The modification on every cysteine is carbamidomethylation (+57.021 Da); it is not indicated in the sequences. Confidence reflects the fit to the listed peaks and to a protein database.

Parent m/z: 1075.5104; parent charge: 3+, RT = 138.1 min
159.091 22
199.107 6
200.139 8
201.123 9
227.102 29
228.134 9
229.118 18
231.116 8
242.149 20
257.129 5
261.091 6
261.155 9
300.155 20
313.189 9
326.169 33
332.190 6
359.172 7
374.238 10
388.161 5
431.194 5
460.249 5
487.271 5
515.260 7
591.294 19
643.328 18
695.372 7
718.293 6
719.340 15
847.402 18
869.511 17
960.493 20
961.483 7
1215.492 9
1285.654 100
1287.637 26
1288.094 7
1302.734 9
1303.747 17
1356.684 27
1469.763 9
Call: AVMETGEFDYAWNLQLAPEVIQQMQAGGK, 90%
Precursor error: -7.0 ppm
Bond coverage: 12 of 28
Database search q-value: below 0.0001
From protein: Peptide/opine/nickel uptake family ABC transporter, periplasmic substrate-binding protein (SPO2814, Q5LPN4)
Location: 252-280
Taxon: Ruegeria pomeroyi
Observed mass: 3223.509 Da
Order not fixed by the main ion series: A1-E4, T5-E7, F8-Q15, P18-V20, G27-K29
Fragment ions:
* 159.091 = immonium W
* 199.107 = int. PE-CO
* 200.139 = int. NL-CO
* 201.123 = int. EV-CO
* 227.102 = int. PE
* 228.134 = int. NL
* 229.118 = int. EV
* 231.116 = int. VM
* 242.149 = int. LQ
* 261.091 = int. ME
* 261.155 = y(3)
* 326.169 = int. PEV
* 332.190 = y(4)
* 388.161 = int. QQM
* 431.194 = b(4)
* 460.249 = y(5)
* 591.294 = y(6)
* 643.328 = y(12)²⁺
* 695.372 = int. PEVIQQ
* 718.293 = b(7)
* 719.340 = y(7)
* 847.402 = y(8)
* 960.493 = y(9)
* 1285.654 = y(12)
* 1356.684 = y(13)
* 1469.763 = y(14)

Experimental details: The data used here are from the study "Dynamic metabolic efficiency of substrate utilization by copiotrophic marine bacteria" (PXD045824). Species listed for the study: Alteromonas macleodii and Ruegeria pomeroyi DSS-3. The sample: strain: DSS-3; material: cells; medium: acetate. Proteolysis was carried out with trypsin. MS instrument: Orbitrap Fusion.